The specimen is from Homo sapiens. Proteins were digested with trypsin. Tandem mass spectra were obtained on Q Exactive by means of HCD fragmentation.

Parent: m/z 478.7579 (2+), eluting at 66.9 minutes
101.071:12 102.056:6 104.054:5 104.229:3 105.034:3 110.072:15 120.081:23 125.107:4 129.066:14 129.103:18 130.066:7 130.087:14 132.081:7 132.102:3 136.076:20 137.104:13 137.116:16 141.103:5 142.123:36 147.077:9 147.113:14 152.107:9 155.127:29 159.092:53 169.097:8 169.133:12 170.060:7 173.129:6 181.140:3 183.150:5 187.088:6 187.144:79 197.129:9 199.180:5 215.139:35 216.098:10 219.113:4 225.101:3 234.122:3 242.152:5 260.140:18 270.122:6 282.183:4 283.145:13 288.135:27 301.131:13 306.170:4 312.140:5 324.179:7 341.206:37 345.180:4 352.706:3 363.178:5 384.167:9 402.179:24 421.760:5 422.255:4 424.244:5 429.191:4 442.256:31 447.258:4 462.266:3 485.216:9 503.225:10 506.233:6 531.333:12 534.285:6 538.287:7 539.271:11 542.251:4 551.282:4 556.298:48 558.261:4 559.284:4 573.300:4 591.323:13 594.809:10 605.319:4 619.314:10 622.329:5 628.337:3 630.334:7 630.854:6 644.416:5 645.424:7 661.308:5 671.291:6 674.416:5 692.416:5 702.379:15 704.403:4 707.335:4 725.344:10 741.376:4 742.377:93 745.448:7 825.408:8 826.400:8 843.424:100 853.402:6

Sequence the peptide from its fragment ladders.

Precursor m/z 478.7579 at 2+ works out to 955.501 Da neutral mass.

y series read C-terminus first; origin at water plus a proton (19.018):
y1 155.127: +136.109 = K(+8.01)
y2 341.206: +186.079 = W
y3 442.256: +101.050 = T
y4 556.298: +114.042 = N
y5 742.377: +186.079 = W
y6 843.424: +101.047 = T
Taking the last y ion from MH+ leaves 113.08 = L/I

Matched to ITWNTWK[Label:13C(6)15N(2)], 955.501 Da calc. The steps do not tell L from I, so the letters chosen there are not shown by the ladders.

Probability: 0.99
Ions assigned:
m/z 137.116: y1-H2O
m/z 155.127: y1
m/z 159.092: imm(W)
m/z 187.144: a2
m/z 197.129: b2-H2O
m/z 215.139: b2
m/z 216.098: int. NT
m/z 260.140: int. TW-CO
m/z 270.122: int. TW-H2O
m/z 288.135: int. TW
m/z 301.131: int. WN
m/z 324.179: y2-NH3
m/z 341.206: y2
m/z 363.178: y5-NH3++
m/z 384.167: int. TWN-H2O
m/z 402.179: int. TWN
m/z 424.244: y3-H2O
m/z 442.256: y3
m/z 503.225: int. TWNT
m/z 538.287: y4-H2O
m/z 539.271: y4-NH3
m/z 556.298: y4
m/z 725.344: y5-NH3
m/z 742.377: y5
m/z 825.408: y6-H2O
m/z 826.400: y6-NH3
m/z 843.424: y6